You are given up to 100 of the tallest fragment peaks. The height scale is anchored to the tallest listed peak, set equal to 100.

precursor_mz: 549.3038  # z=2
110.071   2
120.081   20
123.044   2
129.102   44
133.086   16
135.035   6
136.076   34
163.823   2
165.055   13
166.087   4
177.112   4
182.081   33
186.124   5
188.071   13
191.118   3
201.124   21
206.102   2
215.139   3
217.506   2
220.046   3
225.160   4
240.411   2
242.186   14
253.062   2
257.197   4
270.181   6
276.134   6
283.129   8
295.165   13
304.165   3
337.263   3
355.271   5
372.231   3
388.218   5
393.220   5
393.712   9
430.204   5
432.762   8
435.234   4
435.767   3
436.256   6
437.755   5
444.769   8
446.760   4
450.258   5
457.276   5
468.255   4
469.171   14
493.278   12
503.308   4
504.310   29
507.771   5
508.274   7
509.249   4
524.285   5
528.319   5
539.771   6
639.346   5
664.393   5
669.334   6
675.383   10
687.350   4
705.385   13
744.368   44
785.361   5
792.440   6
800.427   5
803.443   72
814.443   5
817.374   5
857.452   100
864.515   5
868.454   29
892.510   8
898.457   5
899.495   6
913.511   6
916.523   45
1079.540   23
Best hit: KKAEAFQLY
How sure: very high, 99%
Monoisotopic mass: 1096.5917 Da | Mass error: +1.2 ppm | Intensity explained: 30% | Cleavages seen: 6 of 8 | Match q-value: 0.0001 | Protein match: Flotillin-1 (FLOT1, O75955) | Location: 340-348 | Measured neutral mass: 1096.593 Da | Order not shown by the fragments: A3-E4
What each peak is:
y1	182.081
y2	295.165
b2	257.197
b4	457.276
b5	528.319
b6	675.383
b7	803.443
b8	916.523
b7-H2O^2+	393.220
b7-NH3^2+	393.712
b8-NH3	899.495
b8-NH3^2+	450.258
imm. F	120.081
imm. Y	136.076
Probably mixed in: LKLGYVSRY/2 at m/z 549.82, with b2 242.186, b3 355.271, y4 524.285, y5 687.350, y6 744.368, y7 857.452

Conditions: organism=Homo sapiens. Recorded for this sample: material: primary tumor tissue (colon); clinical group: colorectal adenocarcinoma; extract: HLA class I peptides (W6/32 immunoprecipitation). The peptides were not produced by a protease digestion step. The experiment used Orbitrap Ascend as its mass spectrometer.